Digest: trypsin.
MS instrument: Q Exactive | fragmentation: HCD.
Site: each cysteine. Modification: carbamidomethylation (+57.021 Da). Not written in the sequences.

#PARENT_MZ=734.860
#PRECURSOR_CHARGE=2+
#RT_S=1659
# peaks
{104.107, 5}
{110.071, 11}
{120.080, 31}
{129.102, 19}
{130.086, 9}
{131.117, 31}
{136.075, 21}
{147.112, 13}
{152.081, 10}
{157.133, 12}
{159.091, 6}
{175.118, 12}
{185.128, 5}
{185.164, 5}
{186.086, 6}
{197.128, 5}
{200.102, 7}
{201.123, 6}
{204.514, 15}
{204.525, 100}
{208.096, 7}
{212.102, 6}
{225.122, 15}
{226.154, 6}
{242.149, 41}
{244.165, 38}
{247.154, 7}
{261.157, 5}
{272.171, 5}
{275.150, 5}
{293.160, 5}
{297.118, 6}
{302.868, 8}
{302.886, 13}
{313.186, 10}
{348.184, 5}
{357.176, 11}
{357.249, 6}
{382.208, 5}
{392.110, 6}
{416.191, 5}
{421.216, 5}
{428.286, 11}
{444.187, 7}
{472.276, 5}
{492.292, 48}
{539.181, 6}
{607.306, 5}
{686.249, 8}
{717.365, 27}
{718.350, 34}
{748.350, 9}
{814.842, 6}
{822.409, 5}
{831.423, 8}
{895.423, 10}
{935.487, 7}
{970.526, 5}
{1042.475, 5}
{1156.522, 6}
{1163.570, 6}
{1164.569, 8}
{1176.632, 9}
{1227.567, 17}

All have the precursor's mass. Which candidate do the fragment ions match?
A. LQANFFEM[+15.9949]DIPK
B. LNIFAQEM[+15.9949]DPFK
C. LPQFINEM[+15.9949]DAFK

The answer is A. For the b and y ions, the match counts are 10 for A, 1 for B and 1 for C.

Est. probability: 0.99
Marked peaks:
- 120.080: imm F
- 129.102: y1-H2O
- 130.086: y1-NH3
- 147.112: y1
- 225.122: b2-NH3
- 226.154: y2-H2O
- 242.149: b2
- 244.165: y2
- 313.186: b3
- 357.249: y3
- 392.110: int EM[+15.9949]D
- 472.276: y4
- 539.181: int FEM[+15.9949]D
- 748.350: y6
- 831.423: y7-CH4SO
- 895.423: y7
- 1156.522: y9
- 1163.570: y10-CH4SO
- 1164.569: y10-CH4SO M+1
- 1227.567: y10